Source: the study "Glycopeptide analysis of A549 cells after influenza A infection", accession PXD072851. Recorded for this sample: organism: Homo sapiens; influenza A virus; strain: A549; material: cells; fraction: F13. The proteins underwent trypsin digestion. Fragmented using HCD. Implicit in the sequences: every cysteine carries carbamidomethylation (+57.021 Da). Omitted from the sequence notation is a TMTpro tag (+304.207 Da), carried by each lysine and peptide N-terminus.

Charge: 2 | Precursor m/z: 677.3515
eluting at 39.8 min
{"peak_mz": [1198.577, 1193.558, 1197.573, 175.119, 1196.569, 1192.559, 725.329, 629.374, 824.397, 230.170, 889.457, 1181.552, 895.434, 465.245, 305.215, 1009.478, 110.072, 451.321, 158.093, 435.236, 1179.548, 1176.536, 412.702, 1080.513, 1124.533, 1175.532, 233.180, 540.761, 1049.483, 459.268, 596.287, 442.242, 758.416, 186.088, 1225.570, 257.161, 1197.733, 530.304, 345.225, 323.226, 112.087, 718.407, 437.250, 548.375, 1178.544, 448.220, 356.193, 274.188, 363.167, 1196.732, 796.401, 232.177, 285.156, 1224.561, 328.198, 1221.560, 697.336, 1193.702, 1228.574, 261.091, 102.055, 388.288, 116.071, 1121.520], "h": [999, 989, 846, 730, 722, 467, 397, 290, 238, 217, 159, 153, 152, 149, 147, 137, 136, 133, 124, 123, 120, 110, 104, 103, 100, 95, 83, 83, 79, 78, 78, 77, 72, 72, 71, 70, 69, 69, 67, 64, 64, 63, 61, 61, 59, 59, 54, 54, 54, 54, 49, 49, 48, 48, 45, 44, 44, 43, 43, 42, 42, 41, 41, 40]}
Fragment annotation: 175.119 = y1 +R; 274.188 = y2 +V; 345.225 = y3 +A; 459.268 = y4 +N; 530.304 = y5 +A; 629.374 = y6 +V; 758.416 = y7 +E; 889.457 = y8 +M; 465.245 = b1 +C; 596.287 = b2 +M; 725.329 = b3 +E; 824.397 = b4 +V; 895.434 = b5 +A; 1009.478 = b6 +N; 1080.513 = b7 +A; 158.093 = y1-NH3; 257.161 = y2-NH3; 328.198 = y3-NH3; 442.242 = y4-NH3; 437.250 = a1; 697.336 = a3; 796.401 = a4; 285.156 = internal VAN; 356.193 = internal VANA; 102.055 = E immonium; 112.087 = R-NH3 immonium; 305.215 = cleaved tag
Leading candidate: CMEVANAVR (99%)
PTMs: only the fixed ones
Elemental formula: C49[13C]7H97N15[15N]2O17S2
Monoisotopic mass: 1352.6865 Da
Explained intensity: 35%
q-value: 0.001
Protein: DNA-directed RNA polymerase, mitochondrial (POLRMT, O00411)
Protein's organism: Homo sapiens
Specificity: one end was not made by the enzyme
Order not shown by the fragments: none